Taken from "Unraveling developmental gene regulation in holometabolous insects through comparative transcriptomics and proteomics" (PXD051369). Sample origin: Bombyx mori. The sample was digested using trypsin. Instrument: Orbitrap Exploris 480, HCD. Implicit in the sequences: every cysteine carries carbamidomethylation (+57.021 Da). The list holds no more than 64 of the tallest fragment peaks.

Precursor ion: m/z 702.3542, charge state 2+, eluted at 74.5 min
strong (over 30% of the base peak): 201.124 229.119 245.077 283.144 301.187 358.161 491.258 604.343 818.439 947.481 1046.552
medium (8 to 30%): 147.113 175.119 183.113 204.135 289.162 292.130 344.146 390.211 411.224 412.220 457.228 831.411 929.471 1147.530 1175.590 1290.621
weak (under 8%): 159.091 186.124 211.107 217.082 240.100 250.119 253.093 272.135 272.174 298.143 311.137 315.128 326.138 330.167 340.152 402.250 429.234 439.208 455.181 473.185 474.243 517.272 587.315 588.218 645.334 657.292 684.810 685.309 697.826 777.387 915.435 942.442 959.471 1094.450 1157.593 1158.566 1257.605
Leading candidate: IDEVEDVLTTNR
Certainty: 0.99
PTMs: none; Molecular formula: C58H98N16O24; Monoisotopic mass: 1402.6940 Da; Mass error: -0.1 ppm; Share of listed intensity explained: 66%; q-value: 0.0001; Source protein: Complex I-49kD (732900, Q1HQ80); Protein's organism: Bombyx mori; Precursor neutral mass: 1402.694 Da; Residues the ladder does not order: D6-V7
Peaks accounted for:
* 175.119 = y1
* 289.162 = y2
* 390.211 = y3
* 491.258 = y4
* 604.343 = y5
* 818.439 = y7
* 947.481 = y8
* 474.243 = y8^2
* 1046.552 = y9
* 1175.590 = y10
* 1290.621 = y11
* 229.119 = b2
* 358.161 = b3
* 457.228 = b4
* 272.135 = y2-NH3
* 587.315 = y5-NH3
* 929.471 = y8-H2O
* 1158.566 = y10-NH3
* 211.107 = b2-H2O
* 340.152 = b3-H2O
* 201.124 = a2
* 330.167 = a3
* 429.234 = a4
* 217.082 = DE-CO internal
* 245.077 = DE internal
* 344.146 = DEV internal
* 473.185 = DEVE internal